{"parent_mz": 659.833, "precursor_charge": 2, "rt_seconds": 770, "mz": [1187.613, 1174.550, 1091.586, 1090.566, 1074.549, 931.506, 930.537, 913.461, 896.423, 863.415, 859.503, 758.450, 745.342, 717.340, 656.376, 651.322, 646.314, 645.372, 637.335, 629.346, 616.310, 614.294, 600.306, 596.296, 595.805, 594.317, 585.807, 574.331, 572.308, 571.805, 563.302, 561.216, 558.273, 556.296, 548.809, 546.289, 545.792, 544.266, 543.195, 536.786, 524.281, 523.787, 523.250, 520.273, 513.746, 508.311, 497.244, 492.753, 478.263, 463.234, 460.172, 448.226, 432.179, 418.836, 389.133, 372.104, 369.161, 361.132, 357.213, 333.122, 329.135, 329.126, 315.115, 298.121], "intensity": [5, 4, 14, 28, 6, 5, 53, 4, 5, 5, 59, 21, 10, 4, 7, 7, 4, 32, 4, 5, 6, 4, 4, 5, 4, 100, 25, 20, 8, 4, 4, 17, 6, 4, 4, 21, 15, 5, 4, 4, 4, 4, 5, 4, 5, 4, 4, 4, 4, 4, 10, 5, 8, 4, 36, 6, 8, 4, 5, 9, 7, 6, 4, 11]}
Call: MPC(cam)ATIAK(cam)NAGK - more likely than not, 65% / another sequence or form - less likely, 35%
Assigned peaks:
- internal-C(cam)AT-H2O, 315.12
- internal-C(cam)AT, 333.12
- internal-ATIA, 357.21
- a3+, 361.13
- b3+, 389.13
- b4+, 460.17
- b9-H2O++, 513.75
- y10-H2O++, 536.79
- b5-H2O+, 543.20
- y10++, 545.79
- b10++, 558.27
- b5+, 561.22
- y5+, 574.33
- y11-NH3++, 585.81
- y11++, 594.32
- internal-PC(cam)ATIA, 614.29
- y6+, 645.37
- precursor-NH3++, 651.32
- b7+, 745.34
- y7+, 758.45
- y8+, 859.50
- y9+, 930.54
- y10+, 1090.57
- y11+, 1187.61

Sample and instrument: The sample comes from Adineta vaga. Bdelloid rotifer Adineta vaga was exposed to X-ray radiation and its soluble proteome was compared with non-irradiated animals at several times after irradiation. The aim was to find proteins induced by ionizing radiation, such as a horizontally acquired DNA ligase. The peptides come from proteins digested with trypsin. Recorded on timsTOF Pro.